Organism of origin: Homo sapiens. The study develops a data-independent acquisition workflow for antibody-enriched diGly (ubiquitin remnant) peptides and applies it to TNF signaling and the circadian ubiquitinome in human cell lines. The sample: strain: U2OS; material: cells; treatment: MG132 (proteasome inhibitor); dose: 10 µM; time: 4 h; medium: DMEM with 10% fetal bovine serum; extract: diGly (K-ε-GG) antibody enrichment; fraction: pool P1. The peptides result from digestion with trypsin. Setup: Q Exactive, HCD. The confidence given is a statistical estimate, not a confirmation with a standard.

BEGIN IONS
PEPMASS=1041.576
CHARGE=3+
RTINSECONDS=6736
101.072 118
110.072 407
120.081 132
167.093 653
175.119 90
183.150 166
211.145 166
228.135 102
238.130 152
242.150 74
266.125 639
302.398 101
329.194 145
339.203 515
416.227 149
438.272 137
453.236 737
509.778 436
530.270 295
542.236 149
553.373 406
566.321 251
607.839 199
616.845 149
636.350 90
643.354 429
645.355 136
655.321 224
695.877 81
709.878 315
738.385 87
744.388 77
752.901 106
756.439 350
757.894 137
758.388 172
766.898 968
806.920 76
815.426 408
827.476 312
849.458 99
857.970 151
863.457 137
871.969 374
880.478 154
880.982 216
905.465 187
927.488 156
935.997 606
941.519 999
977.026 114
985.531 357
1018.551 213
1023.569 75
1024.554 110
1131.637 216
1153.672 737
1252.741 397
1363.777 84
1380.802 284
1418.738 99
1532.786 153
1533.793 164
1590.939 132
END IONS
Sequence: H(cam)AFEIIHLLTGENPLQVLVNAIINSGPR
Estimated confidence: 60%
Lower-ranked matches: (cam)-HAFEIIHLLTGENPLQVLVNAIINSGPR, 5%; something else, 35%
Same sequence; the site is what is uncertain.
Annotated peaks, taking the likeliest candidate: 175.119 -> y1, 329.194 -> y3, 416.227 -> y4, 530.270 -> y5, 643.354 -> y6, 756.439 -> y7, 827.476 -> y8, 941.519 -> y9, 1153.672 -> y11, 1252.741 -> y12, 1380.802 -> y13, 1590.939 -> y15, 266.125 -> b2, 542.236 -> b4, 655.321 -> b5, 905.465 -> b7, 453.236 -> b7 2+, 1018.551 -> b8, 509.778 -> b8 2+, 1131.637 -> b9, 566.321 -> b9 2+, 616.845 -> b10 2+, 645.355 -> b11 2+, 1418.738 -> b12, 709.878 -> b12 2+, 1532.786 -> b13, 766.898 -> b13 2+, 815.426 -> b14 2+, 871.969 -> b15 2+, 935.997 -> b16 2+, 985.531 -> b17 2+, 1023.569 -> y10-NH3, 1363.777 -> y13-NH3, 607.839 -> b10-H2O 2+, 636.350 -> b11-H2O 2+, 757.894 -> b13-H2O 2+, 758.388 -> b13-NH3 2+, 806.920 -> b14-NH3 2+, 863.457 -> b15-NH3 2+, 927.488 -> b16-NH3 2+, 977.026 -> b17-NH3 2+, 167.093 -> a1, 238.130 -> a2, 183.150 -> PL-CO internal, 211.145 -> PL internal, 228.135 -> QV internal, 242.150 -> LQ internal, 339.203 -> PLQ internal, 438.272 -> PLQV internal, 101.072 -> imm Q, 110.072 -> imm H, 120.081 -> imm F, 1533.793 -> b13 13C